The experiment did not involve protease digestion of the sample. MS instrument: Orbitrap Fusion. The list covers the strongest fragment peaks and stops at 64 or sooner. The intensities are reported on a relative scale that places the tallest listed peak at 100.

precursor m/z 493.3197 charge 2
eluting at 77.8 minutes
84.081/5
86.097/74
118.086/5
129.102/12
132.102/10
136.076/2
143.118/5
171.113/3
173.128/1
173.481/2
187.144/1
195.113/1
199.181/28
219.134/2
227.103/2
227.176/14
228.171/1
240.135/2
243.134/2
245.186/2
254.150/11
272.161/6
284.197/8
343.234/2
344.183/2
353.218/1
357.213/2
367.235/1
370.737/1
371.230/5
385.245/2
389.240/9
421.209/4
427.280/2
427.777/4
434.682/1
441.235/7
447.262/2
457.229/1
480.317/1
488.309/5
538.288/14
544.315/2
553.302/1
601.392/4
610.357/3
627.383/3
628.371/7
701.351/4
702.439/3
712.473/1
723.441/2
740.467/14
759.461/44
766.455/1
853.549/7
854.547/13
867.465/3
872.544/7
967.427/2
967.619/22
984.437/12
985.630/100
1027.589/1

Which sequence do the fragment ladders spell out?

At charge 2+, a precursor m/z of 493.3197 gives a neutral mass of 984.625 Da.

In the y series, reading runs from the C-terminus and begins at water plus a proton (19.018):
y1 132.102: +113.084 = L/I
y3 389.240: +257.138 = a gap that could be E + K, or R + T
y4 488.309: +99.069 = V
y5 601.392: +113.083 = L/I
y6 702.439: +101.047 = T
y7 759.461: +57.022 = G
y8 872.544: +113.083 = L/I
Mass difference, last y ion to MH+: 113.09 = L/I

Here is the b series, read from the N-terminus and starting from a proton (1.007):
b2 227.176: +226.169 = a gap consistent with L/I + L/I
b3 284.197: +57.021 = G
b4 385.245: +101.048 = T

Putting the steps together: LLGTLV<257.138>L. This is not a full sequence. Any L could be I.

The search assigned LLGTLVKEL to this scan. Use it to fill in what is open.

257.138 = KE (calculated 257.138)
The whole peptide comes to 984.622 Da, against 984.625 measured.

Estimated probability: 0.99
Assignments:
immonium K-NH3 84.08
immonium L/I 86.10
y1 132.10
a2 199.18
b2 227.18
int VK 228.17
y2-H2O 243.13
int LGT-H2O 254.15
int LGT 272.16
b3 284.20
int VKE 357.21
b4-H2O 367.24
y3-H2O 371.23
b4 385.25
y3 389.24
b5-H2O 480.32
y4 488.31
y5 601.39
y6 702.44
y7 759.46
y8 872.54
precursor 985.63
Another precursor seems to contribute: GIIYPPPEV [z=2] - y1 118.09, b2 171.11, y3 344.18, y4 441.24, b4 447.26, y5 538.29, b5 544.32, y6 701.35, b8 867.47